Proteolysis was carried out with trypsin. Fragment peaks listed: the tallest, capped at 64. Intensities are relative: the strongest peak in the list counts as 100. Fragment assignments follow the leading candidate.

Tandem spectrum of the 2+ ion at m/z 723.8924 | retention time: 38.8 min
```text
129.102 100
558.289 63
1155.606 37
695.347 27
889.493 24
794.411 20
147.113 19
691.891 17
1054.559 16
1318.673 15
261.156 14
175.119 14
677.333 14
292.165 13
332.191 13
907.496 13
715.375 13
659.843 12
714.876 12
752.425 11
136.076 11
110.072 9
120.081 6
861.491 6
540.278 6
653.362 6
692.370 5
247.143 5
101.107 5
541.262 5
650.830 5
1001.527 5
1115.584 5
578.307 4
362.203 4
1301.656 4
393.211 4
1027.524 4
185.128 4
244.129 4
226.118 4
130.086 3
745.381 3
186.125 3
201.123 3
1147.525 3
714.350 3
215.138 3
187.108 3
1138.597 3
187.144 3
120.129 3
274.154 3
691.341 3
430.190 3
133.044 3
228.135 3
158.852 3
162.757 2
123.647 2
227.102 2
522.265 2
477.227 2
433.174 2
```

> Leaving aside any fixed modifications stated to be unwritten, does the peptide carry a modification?
None.

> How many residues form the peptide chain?
12 residues in total.

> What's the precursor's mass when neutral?
In daltons, 1445.770, from (m/z − 1.00728) × 2.

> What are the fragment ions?
101.107 a1 | 110.072 imm. H | 120.081 imm. F | 129.102 y1-H2O | 130.086 y1-NH3 | 136.076 imm. Y | 147.113 y1 | 227.102 internal PE | 244.129 y2-NH3 | 261.156 y2 | 274.154 b2-H2O | 292.165 b2 | 332.191 y3 | 362.203 internal TFL | 393.211 b3 | 522.265 b4-H2O | 540.278 b4 | 541.262 y5-NH3 | 558.289 y5 | 578.307 y10 2+ | 650.830 b11 2+ | 653.362 b5 | 659.843 y11 2+ | 677.333 y6-H2O | 695.347 y6 | 714.876 prec-H2O 2+ | 715.375 prec-NH3 2+ | 752.425 b6 | 794.411 y7 | 861.491 a7 | 889.493 b7 | 907.496 y8 | 1054.559 y9 | 1115.584 b9 | 1138.597 y10-NH3 | 1155.606 y10 | 1301.656 y11-NH3 | 1318.673 y11

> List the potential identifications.
KYTFLVHPEANK
Match confidence: 99%

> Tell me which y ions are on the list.
y1, y2, y3, y5, y6, y7, y8, y9, y10 and y11.

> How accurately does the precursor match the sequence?
The calculated m/z is 723.8906, so the error is +2.5 ppm.

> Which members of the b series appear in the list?
b2, b3, b4, b5, b6, b7, b9 and b11.

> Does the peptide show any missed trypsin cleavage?
Yes, 1; the enzyme did not cut after K1.